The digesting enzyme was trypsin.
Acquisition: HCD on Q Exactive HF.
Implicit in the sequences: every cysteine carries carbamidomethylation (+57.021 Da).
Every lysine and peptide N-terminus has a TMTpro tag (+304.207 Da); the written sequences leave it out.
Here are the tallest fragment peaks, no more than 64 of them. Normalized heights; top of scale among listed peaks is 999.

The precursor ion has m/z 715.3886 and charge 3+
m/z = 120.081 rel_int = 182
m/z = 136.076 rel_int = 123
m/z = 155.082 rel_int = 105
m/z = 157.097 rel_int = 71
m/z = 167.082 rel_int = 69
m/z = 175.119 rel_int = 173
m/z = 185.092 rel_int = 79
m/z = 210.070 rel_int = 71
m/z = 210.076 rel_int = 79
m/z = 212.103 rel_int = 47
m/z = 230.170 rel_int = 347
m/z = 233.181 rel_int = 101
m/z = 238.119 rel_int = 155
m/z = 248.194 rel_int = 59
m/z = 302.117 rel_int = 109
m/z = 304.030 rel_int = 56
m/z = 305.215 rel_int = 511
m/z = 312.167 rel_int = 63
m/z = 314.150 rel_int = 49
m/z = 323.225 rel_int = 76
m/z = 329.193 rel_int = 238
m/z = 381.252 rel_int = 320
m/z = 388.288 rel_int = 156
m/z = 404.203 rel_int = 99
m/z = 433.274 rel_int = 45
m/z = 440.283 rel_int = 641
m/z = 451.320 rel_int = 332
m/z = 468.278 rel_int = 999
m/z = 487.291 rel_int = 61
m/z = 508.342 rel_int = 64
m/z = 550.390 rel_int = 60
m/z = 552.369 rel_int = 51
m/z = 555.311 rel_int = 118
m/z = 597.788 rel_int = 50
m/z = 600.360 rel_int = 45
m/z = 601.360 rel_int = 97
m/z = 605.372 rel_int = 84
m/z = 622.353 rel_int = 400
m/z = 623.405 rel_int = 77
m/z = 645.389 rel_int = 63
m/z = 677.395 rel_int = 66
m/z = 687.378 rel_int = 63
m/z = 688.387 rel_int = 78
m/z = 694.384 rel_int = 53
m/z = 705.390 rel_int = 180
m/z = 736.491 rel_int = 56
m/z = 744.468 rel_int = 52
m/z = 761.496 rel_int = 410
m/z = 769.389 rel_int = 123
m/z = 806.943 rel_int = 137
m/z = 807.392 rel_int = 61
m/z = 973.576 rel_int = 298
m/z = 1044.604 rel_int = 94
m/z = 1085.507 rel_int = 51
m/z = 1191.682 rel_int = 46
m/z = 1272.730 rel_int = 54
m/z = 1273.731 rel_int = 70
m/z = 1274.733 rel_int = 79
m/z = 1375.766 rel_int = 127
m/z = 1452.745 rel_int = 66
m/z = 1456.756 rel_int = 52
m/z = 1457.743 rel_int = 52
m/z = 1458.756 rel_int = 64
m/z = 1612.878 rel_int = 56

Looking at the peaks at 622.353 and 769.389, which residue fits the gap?
For a gap of 147.036, the match is methionine (M) with oxidation, with residue mass 147.035.

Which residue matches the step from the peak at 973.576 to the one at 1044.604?
A residue mass of 71.037, that of alanine (A), matches the observed gap of 71.028.

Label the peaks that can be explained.
y(1) (175.119) | y(3) (329.193) | y(4) (761.496) | y(4)^2 (381.252) | y(6) (973.576) | y(6)^2 (487.291) | y(7) (1044.604) | y(8) (1191.682) | y(10) (1375.766) | y(10)^2 (688.387) | b(1) (468.278) | b(3) (622.353) | b(4) (769.389) | y(3)-17 (312.167) | y(4)-17 (744.468) | y(13)-64 (1612.878) | b(4)-64 (705.390) | a(1) (440.283) | internal-PG (155.082) | internal-PS-28 (157.097) | internal-PS-18 (167.082) | internal-PS (185.092) | internal-PGM(+15.99) (302.117) | internal-PDK (645.389) | F immonium (120.081) | Y immonium (136.076) | cleaved tag (305.215)

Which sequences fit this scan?
1. YPGM(+15.99)PSFAPDKPGR [0.99]

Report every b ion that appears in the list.
b1, b3 and b4.